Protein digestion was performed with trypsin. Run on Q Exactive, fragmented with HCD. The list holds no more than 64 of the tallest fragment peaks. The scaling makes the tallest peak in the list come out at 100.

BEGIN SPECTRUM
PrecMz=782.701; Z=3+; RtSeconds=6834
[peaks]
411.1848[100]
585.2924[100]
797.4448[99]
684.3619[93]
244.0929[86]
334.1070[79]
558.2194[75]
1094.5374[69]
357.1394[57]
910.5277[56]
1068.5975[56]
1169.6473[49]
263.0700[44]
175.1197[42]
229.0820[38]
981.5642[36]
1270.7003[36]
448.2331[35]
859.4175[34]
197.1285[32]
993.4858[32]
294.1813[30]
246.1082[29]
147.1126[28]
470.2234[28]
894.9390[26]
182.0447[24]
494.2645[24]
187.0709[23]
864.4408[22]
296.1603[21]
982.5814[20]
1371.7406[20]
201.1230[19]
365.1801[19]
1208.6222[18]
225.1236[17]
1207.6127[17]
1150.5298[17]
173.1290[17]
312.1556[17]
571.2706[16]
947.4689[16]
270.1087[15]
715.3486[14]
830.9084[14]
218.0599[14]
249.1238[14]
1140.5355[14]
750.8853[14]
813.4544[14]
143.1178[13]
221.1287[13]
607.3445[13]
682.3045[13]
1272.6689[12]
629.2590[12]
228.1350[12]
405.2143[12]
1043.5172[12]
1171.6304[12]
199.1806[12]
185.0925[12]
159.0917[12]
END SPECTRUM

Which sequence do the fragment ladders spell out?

The precursor appears at m/z 782.701 with charge 3+; its neutral mass is 2345.081 Da.

From the C-terminus, the y series, with water plus one proton (19.018) as its origin:
y1 175.1197: +156.1019 = R
y3 448.2331: +273.1134 = maybe C(+57.02) + L/I, or S + W; order not shown
y4 585.2924: +137.0593 = H
y5 684.3619: +99.0695 = V
y6 797.4448: +113.0829 = L/I
y7 910.5277: +113.0829 = L/I
y8 981.5642: +71.0365 = A
y9 1068.5975: +87.0333 = S
y10 1169.6473: +101.0498 = T
y11 1270.7003: +101.0530 = T
y12 1371.7406: +101.0403 = T
Interval from the last y ion to the full peptide (MH+): 974.35 = unidentified residues

b series, reading in from the N-terminus, initial value a proton (1.007):
b 225.1236: +224.1163 = unidentified residues
b 296.1603: +71.0367 = A
b 411.1848: +115.0245 = D
b 558.2194: +147.0346 = M(+15.99)
b 629.2590: +71.0396 = A

Joining the ladders at b 629.2590 and y 1371.7406: 346.10 = maybe C(+57.02) + W; order not shown

These steps get as far as (224.1163 Da)ADM[+15.9949]A(346.10 Da)TTTSALLVH(273.1134 Da)R, leaving the gaps open. Mass does not tell L from I, so L stands for either.

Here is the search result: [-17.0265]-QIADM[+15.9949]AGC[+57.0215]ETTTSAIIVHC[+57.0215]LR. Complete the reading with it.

224.1163 Da is [-17.0265]-QI, whose residues add up to 224.116.
346.10 Da is GC[+57.0215]E, whose residues add up to 346.095.
273.1134 Da is C[+57.0215]L, whose residues add up to 273.115.
Peptide mass: 2345.081 Da (calculated).

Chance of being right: 0.99
Peaks accounted for: y1 (175.1197) | int. AD (187.0709) | a2 (197.1285) | int. GC[+57.0215] (218.0599) | b2 (225.1236) | int. DM[+15.9949] (263.0700) | b3 (296.1603) | int. ADM[+15.9949] (334.1070) | b4 (411.1848) | y3 (448.2331) | b5 (558.2194) | y4 (585.2924) | b6 (629.2590) | y5 (684.3619) | y6 (797.4448) | y14²⁺ (830.9084) | y15²⁺ (859.4175) | y16²⁺ (894.9390) | y7 (910.5277) | y8 (981.5642) | y9 (1068.5975) | y10 (1169.6473) | y11 (1270.7003) | y12 (1371.7406)